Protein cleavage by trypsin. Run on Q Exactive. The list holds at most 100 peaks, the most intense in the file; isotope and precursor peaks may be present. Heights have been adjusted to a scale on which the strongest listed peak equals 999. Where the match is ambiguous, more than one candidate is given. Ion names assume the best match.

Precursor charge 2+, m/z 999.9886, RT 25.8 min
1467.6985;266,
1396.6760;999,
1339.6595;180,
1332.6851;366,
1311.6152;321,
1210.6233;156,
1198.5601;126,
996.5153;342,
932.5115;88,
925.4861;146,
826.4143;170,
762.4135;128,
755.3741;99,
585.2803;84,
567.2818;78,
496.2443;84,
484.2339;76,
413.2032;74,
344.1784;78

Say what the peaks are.
755.3741 (y6), 826.4143 (y7), 925.4861 (y8), 996.5153 (y9), 1210.6233 (y11), 1339.6595 (y12), 1396.6760 (y13), 1467.6985 (y14), 344.1784 (b3), 762.4135 (y7-CH4SO), 1332.6851 (y13-CH4SO), 413.2032 (b4-H2O), 585.2803 (b6-H2O)

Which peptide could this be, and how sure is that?
ELTSTAGEDVAVAM[Oxidation]NTFVK (confidence 99%)

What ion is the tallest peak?
m/z 1396.6760 corresponds to y13, i.e. the last 13 residues (GEDVAVAMNTFVK), charge 1+.

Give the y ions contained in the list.
y6, y7, y8, y9, y11, y12, y13 and y14.

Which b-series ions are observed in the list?
b3.

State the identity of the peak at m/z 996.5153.
That's y9 at m/z 996.5153, in other words the last 9 residues (AVAMNTFVK), charge 1+.